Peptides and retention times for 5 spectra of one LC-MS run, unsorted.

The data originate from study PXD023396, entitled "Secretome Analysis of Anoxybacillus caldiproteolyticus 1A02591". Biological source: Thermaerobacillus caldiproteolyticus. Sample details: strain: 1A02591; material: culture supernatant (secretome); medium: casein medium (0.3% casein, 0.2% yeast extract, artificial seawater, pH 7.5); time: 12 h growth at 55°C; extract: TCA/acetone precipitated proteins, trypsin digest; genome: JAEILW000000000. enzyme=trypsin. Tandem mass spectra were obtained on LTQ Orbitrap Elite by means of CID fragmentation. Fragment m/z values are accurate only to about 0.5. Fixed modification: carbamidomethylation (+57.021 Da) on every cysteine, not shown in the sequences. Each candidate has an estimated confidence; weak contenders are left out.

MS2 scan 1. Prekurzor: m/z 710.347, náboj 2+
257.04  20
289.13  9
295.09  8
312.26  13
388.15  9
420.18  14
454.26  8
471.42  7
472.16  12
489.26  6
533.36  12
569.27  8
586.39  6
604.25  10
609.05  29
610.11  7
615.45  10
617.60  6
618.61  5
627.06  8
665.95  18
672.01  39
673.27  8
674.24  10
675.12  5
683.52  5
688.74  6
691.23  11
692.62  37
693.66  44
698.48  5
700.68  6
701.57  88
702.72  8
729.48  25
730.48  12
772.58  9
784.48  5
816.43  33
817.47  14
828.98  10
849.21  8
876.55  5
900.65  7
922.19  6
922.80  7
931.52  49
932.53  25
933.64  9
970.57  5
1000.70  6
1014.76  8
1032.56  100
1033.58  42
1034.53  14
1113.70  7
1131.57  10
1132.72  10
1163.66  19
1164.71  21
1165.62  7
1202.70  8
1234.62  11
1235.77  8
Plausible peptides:
1. ANAMTDSPVLMAAK | 90%
Peak assignments: {"b3": 257.04, "y3": 289.13, "b4": 388.15, "y4": 420.18, "b5-NH3": 472.16, "b5": 489.26, "y5": 533.36, "b6": 604.25, "y6-NH3": 615.45, "y13-H2O 2+": 665.95, "b7-H2O": 673.27, "b7-NH3": 674.24, "b7-NH3 iso1": 675.12, "b7": 691.23, "precursor-H2O 2+": 701.57, "y7": 729.48, "y7 iso1": 730.48, "y8": 816.43, "y8 iso1": 817.47, "y9": 931.52, "y9 iso1": 932.53, "y10": 1032.56, "y10 iso1": 1033.58, "b11": 1131.57, "y11": 1163.66, "b12": 1202.70, "y12": 1234.62, "y12 iso1": 1235.77}
Recorded at 70.3 min

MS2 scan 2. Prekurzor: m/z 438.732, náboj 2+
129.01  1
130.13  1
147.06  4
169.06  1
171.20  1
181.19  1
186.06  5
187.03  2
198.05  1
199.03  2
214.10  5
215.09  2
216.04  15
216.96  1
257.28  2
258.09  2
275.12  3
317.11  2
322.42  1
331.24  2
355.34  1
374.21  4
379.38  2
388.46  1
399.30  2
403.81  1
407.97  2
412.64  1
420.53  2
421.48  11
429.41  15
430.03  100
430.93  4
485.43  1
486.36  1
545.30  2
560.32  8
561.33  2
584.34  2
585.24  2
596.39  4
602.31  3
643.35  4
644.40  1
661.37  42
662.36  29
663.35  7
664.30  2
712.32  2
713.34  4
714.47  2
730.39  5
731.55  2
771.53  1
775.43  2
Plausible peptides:
1. TNTWVQK | 99%
Peak assignments: {"y1": 147.06, "b2-NH3": 199.03, "b2": 216.04, "y2": 275.12, "b3": 317.11, "y3": 374.21, "precursor-H2O 2+": 430.03, "y4": 560.32, "y4 iso1": 561.33, "b5-H2O": 584.34, "b5": 602.31, "y5-H2O": 643.35, "y5-H2O iso1": 644.40, "y5": 661.37, "b6-H2O": 712.32, "b6-NH3": 713.34, "b6-NH3 iso1": 714.47, "b6": 730.39, "b6 iso1": 731.55}
Recorded at 29.9 min

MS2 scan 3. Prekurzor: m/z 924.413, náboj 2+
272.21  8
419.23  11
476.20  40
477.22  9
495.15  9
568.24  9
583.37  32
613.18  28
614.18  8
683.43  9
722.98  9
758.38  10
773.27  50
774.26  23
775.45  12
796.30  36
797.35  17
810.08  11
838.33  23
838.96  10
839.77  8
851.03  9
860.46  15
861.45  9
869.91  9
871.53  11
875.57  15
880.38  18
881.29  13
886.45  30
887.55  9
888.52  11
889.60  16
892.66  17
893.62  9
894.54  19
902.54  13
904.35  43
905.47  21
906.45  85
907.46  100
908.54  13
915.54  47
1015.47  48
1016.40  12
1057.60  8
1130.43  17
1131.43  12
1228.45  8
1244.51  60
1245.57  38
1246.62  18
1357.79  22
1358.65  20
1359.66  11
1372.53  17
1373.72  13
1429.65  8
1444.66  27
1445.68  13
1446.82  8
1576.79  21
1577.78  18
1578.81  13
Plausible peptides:
1. ATCASINDEICHGFPR | 99%
Peak assignments: {"y2": 272.21, "y3": 419.23, "y4": 476.20, "y4 iso1": 477.22, "y5": 613.18, "y5 iso1": 614.18, "y12 2+": 722.98, "y13 2+": 758.38, "y6": 773.27, "y6 iso1": 774.26, "y14 2+": 838.33, "y7": 886.45, "y7 iso1": 887.55, "precursor-H2O 2+": 915.54, "y8": 1015.47, "y8 iso1": 1016.40, "b10-H2O": 1057.60, "y9": 1130.43, "y9 iso1": 1131.43, "y10": 1244.51, "y10 iso1": 1245.57, "y11": 1357.79, "y11 iso1": 1358.65, "b12": 1372.53, "b12 iso1": 1373.72, "b13": 1429.65, "y12": 1444.66, "y12 iso1": 1445.68, "b14": 1576.79, "b14 iso1": 1577.78}
Recorded at 64.3 min

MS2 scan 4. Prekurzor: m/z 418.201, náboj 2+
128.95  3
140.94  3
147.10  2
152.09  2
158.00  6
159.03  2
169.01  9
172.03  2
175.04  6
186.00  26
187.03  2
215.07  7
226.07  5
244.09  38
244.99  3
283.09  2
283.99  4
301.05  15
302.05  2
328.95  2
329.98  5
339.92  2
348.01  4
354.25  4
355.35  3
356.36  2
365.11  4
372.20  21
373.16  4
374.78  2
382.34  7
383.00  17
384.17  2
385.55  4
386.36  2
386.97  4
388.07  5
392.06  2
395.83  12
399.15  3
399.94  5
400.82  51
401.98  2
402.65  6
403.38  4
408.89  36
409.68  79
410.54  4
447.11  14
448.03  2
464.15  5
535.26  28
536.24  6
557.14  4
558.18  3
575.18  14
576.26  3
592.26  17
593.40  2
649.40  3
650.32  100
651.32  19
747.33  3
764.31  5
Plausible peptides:
1. ANDYQPK | 99%
Peak assignments: {"y1": 147.10, "a2": 158.00, "b2-NH3": 169.01, "b2": 186.00, "y2-H2O": 226.07, "y2": 244.09, "b3-H2O": 283.09, "b3-NH3": 283.99, "b3": 301.05, "y3-H2O": 354.25, "y3": 372.20, "y3 iso1": 373.16, "y6 2+": 383.00, "precursor-H2O 2+": 408.89, "b4-NH3": 447.11, "b4-NH3 iso1": 448.03, "b4": 464.15, "y4": 535.26, "y4 iso1": 536.24, "b5-NH3": 575.18, "b5-NH3 iso1": 576.26, "b5": 592.26, "b5 iso1": 593.40, "y5": 650.32, "y5 iso1": 651.32, "y6-NH3": 747.33, "y6": 764.31}
Recorded at 18.6 min

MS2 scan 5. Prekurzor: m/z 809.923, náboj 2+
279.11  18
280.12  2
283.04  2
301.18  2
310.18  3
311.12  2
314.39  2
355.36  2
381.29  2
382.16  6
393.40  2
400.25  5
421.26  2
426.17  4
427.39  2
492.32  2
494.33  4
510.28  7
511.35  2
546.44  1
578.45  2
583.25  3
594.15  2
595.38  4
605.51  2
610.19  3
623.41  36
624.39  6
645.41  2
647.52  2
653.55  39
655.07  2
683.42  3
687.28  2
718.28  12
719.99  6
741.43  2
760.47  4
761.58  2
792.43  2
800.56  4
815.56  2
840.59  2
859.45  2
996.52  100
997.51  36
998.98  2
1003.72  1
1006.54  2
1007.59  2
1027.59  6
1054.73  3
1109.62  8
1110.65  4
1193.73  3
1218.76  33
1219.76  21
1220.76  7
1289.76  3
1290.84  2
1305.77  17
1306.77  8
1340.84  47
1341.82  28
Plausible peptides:
1. ALEPVIPSEKEFPY | 99%
Peak assignments: {"y2": 279.11, "b3": 314.39, "y3": 426.17, "b5-H2O": 492.32, "b5": 510.28, "b5 iso1": 511.35, "a6": 595.38, "b6-H2O": 605.51, "b6": 623.41, "b6 iso1": 624.39, "y11 2+": 653.55, "y5": 683.42, "y12 2+": 718.28, "y8": 996.52, "y8 iso1": 997.51, "y9": 1109.62, "y9 iso1": 1110.65, "b11": 1193.73, "y11": 1305.77, "y11 iso1": 1306.77, "b12": 1340.84, "b12 iso1": 1341.82}
Recorded at 85.3 min